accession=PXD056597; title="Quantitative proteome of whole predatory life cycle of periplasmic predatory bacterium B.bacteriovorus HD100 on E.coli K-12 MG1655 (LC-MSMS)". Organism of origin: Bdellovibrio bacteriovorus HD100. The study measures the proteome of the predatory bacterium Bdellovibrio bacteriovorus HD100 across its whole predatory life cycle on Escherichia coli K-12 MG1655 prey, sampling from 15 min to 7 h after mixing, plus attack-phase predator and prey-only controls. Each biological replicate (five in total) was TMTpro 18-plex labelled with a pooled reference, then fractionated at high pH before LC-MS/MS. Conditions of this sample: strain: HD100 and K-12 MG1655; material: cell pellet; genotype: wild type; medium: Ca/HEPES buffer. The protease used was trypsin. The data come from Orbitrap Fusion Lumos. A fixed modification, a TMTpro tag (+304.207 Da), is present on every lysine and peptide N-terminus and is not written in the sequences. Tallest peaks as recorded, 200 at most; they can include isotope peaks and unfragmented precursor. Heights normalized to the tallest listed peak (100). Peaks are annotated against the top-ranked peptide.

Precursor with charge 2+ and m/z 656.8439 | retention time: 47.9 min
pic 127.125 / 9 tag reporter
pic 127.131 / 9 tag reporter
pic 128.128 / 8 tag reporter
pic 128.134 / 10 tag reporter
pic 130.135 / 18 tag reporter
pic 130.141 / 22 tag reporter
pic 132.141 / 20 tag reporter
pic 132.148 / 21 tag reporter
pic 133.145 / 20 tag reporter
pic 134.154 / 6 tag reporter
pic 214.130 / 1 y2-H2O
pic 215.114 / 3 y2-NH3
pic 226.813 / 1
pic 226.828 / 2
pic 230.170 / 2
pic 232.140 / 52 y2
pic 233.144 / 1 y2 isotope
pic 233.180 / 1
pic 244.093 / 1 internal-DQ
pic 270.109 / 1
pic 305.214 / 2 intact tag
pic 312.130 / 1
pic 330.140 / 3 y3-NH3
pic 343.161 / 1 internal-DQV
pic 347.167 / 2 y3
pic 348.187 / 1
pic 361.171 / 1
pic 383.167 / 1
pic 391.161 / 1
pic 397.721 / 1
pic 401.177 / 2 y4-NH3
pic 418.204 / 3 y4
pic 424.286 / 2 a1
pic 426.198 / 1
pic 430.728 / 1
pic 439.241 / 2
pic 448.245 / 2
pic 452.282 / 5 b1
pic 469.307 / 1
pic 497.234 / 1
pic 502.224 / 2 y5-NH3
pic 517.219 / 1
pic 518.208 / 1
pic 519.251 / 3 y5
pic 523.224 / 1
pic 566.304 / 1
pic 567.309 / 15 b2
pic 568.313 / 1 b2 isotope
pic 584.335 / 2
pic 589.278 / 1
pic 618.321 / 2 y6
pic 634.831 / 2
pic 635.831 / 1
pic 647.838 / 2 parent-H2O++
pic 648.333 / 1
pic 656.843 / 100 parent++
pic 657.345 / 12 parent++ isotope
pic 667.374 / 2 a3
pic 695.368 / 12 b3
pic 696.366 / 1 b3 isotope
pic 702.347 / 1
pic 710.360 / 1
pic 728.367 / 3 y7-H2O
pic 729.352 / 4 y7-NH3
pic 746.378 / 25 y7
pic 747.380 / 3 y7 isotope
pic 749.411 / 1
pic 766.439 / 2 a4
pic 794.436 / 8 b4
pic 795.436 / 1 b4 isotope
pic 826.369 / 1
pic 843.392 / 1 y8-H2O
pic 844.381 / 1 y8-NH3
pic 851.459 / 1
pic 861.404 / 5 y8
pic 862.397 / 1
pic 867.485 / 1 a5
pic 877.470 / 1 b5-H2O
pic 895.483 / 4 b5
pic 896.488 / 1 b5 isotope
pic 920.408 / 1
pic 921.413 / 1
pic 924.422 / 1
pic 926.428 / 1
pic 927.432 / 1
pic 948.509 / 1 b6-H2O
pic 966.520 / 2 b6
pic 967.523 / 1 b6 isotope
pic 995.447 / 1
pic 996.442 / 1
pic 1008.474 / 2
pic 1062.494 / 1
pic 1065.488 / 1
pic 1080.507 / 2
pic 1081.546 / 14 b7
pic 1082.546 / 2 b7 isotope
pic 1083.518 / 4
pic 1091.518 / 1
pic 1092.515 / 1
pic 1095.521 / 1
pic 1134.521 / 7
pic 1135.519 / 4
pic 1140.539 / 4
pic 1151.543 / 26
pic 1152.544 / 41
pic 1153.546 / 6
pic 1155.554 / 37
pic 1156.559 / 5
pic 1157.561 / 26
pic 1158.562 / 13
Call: FDQVTADGR (confident, 99%)
PTMs: only the fixed ones | Formula: C50[13C]7H90N14[15N]2O19 | Monoisotopic mass: 1311.6744 Da | Mass error: -0.9 ppm | Bonds covered: 7 of 8 | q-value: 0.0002 | Taxon: Bdellovibrio bacteriovorus | Residues whose order the peaks leave open: G8-R9